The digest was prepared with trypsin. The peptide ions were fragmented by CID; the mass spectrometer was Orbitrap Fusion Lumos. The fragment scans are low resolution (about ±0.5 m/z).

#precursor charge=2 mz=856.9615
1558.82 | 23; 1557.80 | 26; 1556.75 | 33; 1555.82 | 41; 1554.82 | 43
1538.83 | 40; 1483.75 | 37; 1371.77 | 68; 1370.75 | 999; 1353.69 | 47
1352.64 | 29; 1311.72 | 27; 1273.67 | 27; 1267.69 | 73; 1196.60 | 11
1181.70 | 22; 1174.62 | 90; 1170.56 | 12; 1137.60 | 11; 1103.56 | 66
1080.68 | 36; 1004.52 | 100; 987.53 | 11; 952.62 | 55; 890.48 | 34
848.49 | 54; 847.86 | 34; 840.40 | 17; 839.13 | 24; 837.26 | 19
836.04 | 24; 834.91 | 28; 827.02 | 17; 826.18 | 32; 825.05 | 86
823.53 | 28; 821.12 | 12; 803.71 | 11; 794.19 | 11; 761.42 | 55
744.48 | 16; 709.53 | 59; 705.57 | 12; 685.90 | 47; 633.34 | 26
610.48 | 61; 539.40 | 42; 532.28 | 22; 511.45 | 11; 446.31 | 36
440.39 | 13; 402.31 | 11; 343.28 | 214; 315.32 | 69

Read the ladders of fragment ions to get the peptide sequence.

The precursor m/z of 856.9615 at charge 2+ translates to a neutral mass of 1711.908 Da.

The y ladder begins at 19.018 (water plus a proton) and is read from the C-terminus:
y ion 532.28: +513.26 = a gap that could be K(+229.16) + R
y ion 633.34: +101.06 = T
y ion 761.42: +128.08 = Q
y ion 890.48: +129.06 = E
y ion 1004.52: +114.04 = N
y ion 1103.56: +99.04 = V
y ion 1174.62: +71.06 = A
y ion 1273.67: +99.05 = V
y ion 1370.75: +97.08 = P
End of the y ladder to MH+: 342.17 = L/I with the terminal +229.16

The b series is read from the N-terminus and starts from a proton (1.007):
b1 343.28: +342.27 = L/I with the terminal +229.16
b2 440.39: +97.11 = P
b3 539.40: +99.01 = V
b4 610.48: +71.08 = A
b5 709.53: +99.05 = V
b6 823.53: +114.00 = N
b7 952.62: +129.09 = E
b8 1080.68: +128.06 = Q
b9 1181.70: +101.02 = T
b ion 1538.83: +357.13 = possibly K(+229.16)
What remains between the final b ion and the whole peptide (MH+, less water)? 156.08 = R

Sequence with mass gaps: [+229.1629]-LPVAVNEQT[357.13 Da]R. L stands for leucine or isoleucine, which have the same mass.

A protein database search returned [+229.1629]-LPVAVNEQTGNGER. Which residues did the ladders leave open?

357.13 Da is GNGE, whose residues add up to 357.128.
Peptide mass: 1711.906 Da (calculated).

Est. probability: 99%
Fragment assignments: [(315.32, "a1"), (343.28, "b1"), (440.39, "b2"), (511.45, "a3"), (532.28, "y5"), (539.40, "b3"), (610.48, "b4"), (633.34, "y6"), (685.90, "y13^2"), (709.53, "b5"), (761.42, "y7"), (823.53, "b6"), (890.48, "y8"), (952.62, "b7"), (1004.52, "y9"), (1080.68, "b8"), (1103.56, "y10"), (1174.62, "y11"), (1181.70, "b9"), (1273.67, "y12"), (1353.69, "y13-17"), (1370.75, "y13"), (1371.77, "y13+i"), (1538.83, "b13")]